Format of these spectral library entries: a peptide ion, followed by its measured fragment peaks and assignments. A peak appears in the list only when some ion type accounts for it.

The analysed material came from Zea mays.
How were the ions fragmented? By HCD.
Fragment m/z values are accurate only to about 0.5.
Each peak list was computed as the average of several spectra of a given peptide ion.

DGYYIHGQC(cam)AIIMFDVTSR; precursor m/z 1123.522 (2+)
- (136.0 53) (imm(Y))
- (175.2 18) (y1)
- (336.2 65) (b3)
- (462.3 50) (y4)
- (499.3 21) (b4)
- (577.4 12) (y5)
- (724.5 15) (y6)
- (749.4 23) (b6)
- (818.2 81) (y14 2+)
- (855.5 23) (y7)
- (856.5 15) (y7 iso1)
- (874.7 16) (y15 2+)
- (968.6 31) (y8)
- (969.6 17) (y8 iso1)
- (1066.3 24) (y18 2+)
- (1081.6 17) (y9)
- (1082.7 15) (y9 iso1)
- (1152.7 15) (y10)
- (1278.7 12) (b11)
- (1312.7 27) (y11)
- (1313.7 17) (y11 iso1)
- (1391.7 12) (b12)
- (1440.8 22) (y12)
- (1441.9 13) (y12 iso1)
- (1497.8 100) (y13)
- (1498.8 55) (y13 iso1)
- (1634.9 46) (y14)
- (1635.9 42) (y14 iso1)
Chance of being right: 99%